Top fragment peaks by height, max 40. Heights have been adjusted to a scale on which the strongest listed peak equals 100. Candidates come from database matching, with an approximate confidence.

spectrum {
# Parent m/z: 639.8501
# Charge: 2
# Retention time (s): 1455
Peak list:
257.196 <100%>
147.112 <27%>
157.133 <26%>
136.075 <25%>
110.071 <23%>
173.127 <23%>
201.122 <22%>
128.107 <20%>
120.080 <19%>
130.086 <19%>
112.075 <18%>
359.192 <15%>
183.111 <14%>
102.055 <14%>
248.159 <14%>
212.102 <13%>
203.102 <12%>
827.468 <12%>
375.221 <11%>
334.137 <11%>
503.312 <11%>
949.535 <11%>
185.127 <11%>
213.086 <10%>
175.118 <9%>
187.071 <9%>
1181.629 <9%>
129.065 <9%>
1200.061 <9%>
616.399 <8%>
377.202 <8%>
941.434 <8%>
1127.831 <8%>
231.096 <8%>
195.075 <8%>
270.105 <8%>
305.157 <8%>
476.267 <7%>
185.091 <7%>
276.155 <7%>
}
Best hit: VTEGEFLKVEK 99%
PTMs: none
Formula: C58H95N13O19
Monoisotopic mass: 1277.6867 Da
Mass error: -0.8 ppm
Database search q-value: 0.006
Protein match: Large ribosomal subunit protein bL21 (rplU, Q9HVL6)
Location: 14-24
Order not shown by the fragments: V1-T2, G4-F6
Assigned peaks: 102.06 is Imm-E | 120.08 is Imm-F | 130.09 is y(1)-NH3 | 147.11 is y(1) | 173.13 is a(2) | 183.11 is b(2)-H2O | 201.12 is b(2) | 276.16 is y(2) | 334.14 is int(GEF) | 375.22 is y(3) | 503.31 is y(4) | 616.40 is y(5) | 949.54 is y(8)

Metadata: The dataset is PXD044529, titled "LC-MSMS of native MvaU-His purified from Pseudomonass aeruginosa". Sample organism: Pseudomonas aeruginosa PAO1. Sample conditions: strain: MPAO1 mvaU-His; material: purified MvaU-His protein (gel band). The enzyme used for digestion was trypsin. Spectra were acquired on Q Exactive.